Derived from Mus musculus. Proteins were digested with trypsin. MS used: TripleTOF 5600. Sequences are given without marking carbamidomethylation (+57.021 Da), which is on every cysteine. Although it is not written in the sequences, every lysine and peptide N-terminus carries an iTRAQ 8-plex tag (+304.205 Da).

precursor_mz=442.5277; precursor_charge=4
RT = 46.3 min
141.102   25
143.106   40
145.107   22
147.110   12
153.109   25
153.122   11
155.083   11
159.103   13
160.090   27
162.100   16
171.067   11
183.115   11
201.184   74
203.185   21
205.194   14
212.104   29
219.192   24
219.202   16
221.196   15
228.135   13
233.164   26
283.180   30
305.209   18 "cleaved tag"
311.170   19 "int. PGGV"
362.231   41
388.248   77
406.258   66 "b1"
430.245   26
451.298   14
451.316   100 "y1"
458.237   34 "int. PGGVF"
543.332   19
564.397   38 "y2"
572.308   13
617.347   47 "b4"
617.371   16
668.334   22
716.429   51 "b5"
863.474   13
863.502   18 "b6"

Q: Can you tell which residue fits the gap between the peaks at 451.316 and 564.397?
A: The spacing comes out at 113.081. That corresponds to leucine or isoleucine (L/I), residue mass 113.084.

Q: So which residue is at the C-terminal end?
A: Lysine, written K.

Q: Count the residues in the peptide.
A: Residues: 11.

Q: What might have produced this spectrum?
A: TPGGVFLNLLK
Match probability: 99%
Other candidates: n/a

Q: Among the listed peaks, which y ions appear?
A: y1 and y2.

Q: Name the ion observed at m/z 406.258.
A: At m/z 406.258: b1, corresponding to the first residue (T), charge 1+.